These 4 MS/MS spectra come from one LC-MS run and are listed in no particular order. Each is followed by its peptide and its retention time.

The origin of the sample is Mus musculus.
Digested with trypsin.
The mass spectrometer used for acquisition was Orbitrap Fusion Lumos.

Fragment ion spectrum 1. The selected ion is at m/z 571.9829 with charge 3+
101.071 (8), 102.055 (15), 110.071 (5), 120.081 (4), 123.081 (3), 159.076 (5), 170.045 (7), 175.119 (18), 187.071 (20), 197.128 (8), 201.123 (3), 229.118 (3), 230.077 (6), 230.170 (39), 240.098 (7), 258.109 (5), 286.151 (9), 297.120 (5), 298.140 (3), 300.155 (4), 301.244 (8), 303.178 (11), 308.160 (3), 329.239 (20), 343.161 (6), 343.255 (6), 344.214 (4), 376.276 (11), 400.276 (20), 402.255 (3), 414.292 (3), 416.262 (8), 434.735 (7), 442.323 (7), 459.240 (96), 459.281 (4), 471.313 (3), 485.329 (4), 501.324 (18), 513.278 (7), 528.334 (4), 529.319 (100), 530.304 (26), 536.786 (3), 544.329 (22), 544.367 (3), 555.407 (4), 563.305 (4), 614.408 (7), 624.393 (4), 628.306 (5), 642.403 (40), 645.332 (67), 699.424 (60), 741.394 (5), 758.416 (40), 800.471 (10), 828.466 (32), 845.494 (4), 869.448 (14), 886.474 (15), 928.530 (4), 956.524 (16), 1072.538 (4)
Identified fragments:
  101.071 Q immonium
  102.055 E immonium
  159.076 internal GE-CO
  175.119 y1
  187.071 internal GE
  201.123 internal ID-CO
  229.118 internal ID
  230.077 internal DN
  230.170 whole tag
  240.098 internal EQ-H2O
  258.109 internal EQ
  286.151 y2-NH3
  300.155 internal ELG
  301.244 a1
  303.178 y2
  329.239 b1
  343.161 internal IDN
  400.276 b2
  416.262 y3
  434.735 y7-H2O^2
  501.324 a3
  513.278 y4-NH3
  529.319 b3
  530.304 y4
  614.408 a4
  624.393 b4-H2O
  628.306 y5-NH3
  642.403 b4
  645.332 y5
  699.424 b5
  741.394 y6-NH3
  758.416 y6
  800.471 a6
  828.466 b6
  869.448 y7-NH3
  886.474 y7
  928.530 a7
  956.524 b7
  1072.538 y9
Candidates:
1) (+229.16)-VAELGEQIDNLQR (0.99)
RT: 59.5 min

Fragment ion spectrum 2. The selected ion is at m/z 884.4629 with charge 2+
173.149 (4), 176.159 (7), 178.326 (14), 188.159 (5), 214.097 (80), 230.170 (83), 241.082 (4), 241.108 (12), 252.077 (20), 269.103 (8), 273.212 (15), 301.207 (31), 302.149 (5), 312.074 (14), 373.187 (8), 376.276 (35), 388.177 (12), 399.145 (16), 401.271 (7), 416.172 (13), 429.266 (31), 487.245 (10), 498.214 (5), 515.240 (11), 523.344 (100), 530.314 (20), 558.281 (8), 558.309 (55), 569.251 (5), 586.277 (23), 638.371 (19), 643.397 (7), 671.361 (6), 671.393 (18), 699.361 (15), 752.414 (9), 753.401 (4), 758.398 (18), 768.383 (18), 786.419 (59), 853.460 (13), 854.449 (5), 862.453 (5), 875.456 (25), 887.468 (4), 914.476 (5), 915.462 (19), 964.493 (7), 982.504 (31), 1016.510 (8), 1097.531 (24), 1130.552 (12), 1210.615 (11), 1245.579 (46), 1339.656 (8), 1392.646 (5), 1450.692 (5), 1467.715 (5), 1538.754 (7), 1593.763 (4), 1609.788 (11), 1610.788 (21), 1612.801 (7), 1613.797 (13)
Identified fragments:
  230.170 whole tag
  273.212 a1
  301.207 b1
  376.276 y1
  401.271 a2
  429.266 b2
  523.344 y2
  530.314 a3
  558.309 b3
  638.371 y3
  643.397 a4
  671.393 b4
  752.414 y4
  786.419 b5
  853.460 y5
  875.456 parent-H2O^2
  887.468 a6
  915.462 b6
  964.493 y6-H2O
  982.504 y6
  1016.510 b7
  1097.531 y7
  1130.552 b8
  1210.615 y8
  1245.579 b9
  1339.656 y9
  1392.646 b10
  1450.692 y10-NH3
  1467.715 y10
Candidates:
1) (+229.16)-AQEIDQ(+0.98)TNDFK(+229.16) (0.98)
RT: 43.7 min

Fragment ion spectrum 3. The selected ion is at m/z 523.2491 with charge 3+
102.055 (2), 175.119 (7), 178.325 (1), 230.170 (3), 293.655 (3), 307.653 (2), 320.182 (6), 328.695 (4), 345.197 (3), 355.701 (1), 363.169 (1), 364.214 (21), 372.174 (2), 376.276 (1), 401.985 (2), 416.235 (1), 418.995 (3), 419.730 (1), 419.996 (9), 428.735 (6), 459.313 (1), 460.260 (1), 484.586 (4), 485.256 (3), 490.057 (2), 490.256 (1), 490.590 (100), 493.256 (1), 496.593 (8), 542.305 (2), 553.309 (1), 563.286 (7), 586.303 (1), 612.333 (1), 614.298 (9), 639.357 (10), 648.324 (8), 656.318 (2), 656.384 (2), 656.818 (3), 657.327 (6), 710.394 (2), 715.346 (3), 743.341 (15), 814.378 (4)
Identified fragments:
  102.055 E immonium
  175.119 y1
  230.170 whole tag
  320.182 y5-NH3^2
  328.695 y5^2
  345.197 b1
  355.701 y6-NH3^2
  364.214 y6^2
  416.235 b2
  419.730 y7-H2O^2
  428.735 y7^2
  485.256 b3-H3PO4
  490.590 parent-H3PO4^3
  493.256 y8^2
  542.305 y4-NH3
  563.286 y10-H3PO4^2
  614.298 b4-H3PO4
  639.357 y5-NH3
  648.324 b10-H3PO4^2
  656.384 y5
  710.394 y6-NH3
  743.341 b5-H3PO4
  814.378 b6-H3PO4
Candidates:
1) (+229.16)-DAS(+79.97)EEAPLRDR (0.99)
RT: 26.3 min

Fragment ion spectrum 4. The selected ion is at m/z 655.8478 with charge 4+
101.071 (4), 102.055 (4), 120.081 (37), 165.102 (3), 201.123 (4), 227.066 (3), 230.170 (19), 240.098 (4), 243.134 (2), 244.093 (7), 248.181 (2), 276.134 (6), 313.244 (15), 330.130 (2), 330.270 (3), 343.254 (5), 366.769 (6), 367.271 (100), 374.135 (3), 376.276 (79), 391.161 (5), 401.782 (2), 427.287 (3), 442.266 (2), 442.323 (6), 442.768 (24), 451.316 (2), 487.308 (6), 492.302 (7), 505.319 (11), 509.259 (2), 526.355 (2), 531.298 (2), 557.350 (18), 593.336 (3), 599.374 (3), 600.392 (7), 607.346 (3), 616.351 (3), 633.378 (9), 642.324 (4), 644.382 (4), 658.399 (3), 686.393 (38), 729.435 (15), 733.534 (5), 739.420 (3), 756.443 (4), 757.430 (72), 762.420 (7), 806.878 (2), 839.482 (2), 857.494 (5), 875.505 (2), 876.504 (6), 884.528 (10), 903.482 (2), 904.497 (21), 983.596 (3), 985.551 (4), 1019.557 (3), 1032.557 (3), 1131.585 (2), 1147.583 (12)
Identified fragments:
  101.071 Q immonium
  102.055 E immonium
  120.081 F immonium
  230.170 whole tag
  244.093 internal QD
  276.134 internal FQ
  343.254 b1
  367.271 y2^2
  376.276 y1
  391.161 internal FQD
  442.323 b2
  442.768 y3^2
  492.302 y4^2
  509.259 internal C(+47.98)K(+229.16)
  557.350 b3
  607.346 y6^2
  658.399 a4
  686.393 b4
  729.435 a5
  733.534 y2
  739.420 b5-H2O
  757.430 b5
  876.504 a6
  884.528 y3
  904.497 b6
  983.596 y4
  1032.557 b7
  1147.583 b8
Candidates:
1) (+229.16)-LVDEAFQDLM(+15.99)TEVC(+47.98)K(+229.16)K(+229.16) (0.90)
RT: 75.7 min